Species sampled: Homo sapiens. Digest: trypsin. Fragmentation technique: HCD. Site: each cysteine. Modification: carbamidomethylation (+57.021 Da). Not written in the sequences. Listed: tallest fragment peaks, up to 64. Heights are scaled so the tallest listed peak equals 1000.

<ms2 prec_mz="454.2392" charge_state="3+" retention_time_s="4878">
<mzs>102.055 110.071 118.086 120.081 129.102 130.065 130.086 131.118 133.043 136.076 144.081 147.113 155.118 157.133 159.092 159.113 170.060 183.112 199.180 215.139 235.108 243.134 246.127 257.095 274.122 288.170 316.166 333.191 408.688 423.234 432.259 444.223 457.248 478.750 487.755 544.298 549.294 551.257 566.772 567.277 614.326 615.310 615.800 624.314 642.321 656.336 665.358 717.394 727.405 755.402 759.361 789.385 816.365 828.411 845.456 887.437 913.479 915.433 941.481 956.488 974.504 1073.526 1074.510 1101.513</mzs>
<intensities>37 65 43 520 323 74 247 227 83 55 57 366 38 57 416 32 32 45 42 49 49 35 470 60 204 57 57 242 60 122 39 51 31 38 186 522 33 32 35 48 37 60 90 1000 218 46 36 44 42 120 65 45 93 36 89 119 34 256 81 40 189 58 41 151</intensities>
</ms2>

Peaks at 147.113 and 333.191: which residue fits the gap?
The interval measures 186.078 and matches tryptophan (W), residue mass 186.079.

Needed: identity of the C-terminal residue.
K (lysine).

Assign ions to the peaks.
147.113 (y1 +K), 333.191 (y2 +W), 432.259 (y3 +V), 845.456 (y6 +QRE), 423.234 (y6++), 974.504 (y7 +E), 487.755 (y7++), 544.298 (y8++ +I), 624.314 (y9++ +C), 274.122 (b2 +IC), 129.102 (y1-H2O), 130.086 (y1-NH3), 316.166 (y2-NH3), 956.488 (y7-H2O), 478.750 (y7-H2O++), 615.310 (y9-H2O++), 615.800 (y9-NH3++), 246.127 (a2), 215.139 (int IE-CO), 243.134 (int IE), 102.055 (immonium E), 133.043 (immonium C(cam)), 159.092 (immonium W)

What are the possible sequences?
- ICIEQREVWK 99%

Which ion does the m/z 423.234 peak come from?
The ion at m/z 423.234 is y6++, corresponding to the last 6 residues (QREVWK), charge 2+.